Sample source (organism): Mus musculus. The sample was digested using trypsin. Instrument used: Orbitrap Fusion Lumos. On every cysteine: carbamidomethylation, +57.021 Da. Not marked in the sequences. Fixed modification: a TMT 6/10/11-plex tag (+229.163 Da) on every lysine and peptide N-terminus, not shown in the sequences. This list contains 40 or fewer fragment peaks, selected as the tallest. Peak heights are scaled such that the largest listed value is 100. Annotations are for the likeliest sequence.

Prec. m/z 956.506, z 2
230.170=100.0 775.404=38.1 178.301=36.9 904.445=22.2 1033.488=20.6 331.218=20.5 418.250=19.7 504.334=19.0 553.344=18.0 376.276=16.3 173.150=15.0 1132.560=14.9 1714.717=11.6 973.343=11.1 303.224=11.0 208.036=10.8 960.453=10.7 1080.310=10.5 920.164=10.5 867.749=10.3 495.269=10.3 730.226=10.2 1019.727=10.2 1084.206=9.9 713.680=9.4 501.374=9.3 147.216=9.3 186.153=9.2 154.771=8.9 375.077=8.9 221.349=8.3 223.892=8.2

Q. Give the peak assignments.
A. 230.170 = tag ion; 303.224 = a1; 331.218 = b1; 376.276 = y1; 418.250 = b2; 504.334 = y2; 775.404 = b5; 904.445 = b6; 1033.488 = b7; 1132.560 = b8

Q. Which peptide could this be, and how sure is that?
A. TSLEDEEVFEQK (prob. 0.99)

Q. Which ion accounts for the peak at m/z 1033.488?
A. m/z 1033.488 = b7; the first 7 residues (TSLEDEE), charge 1+.

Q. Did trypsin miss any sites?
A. No site was missed.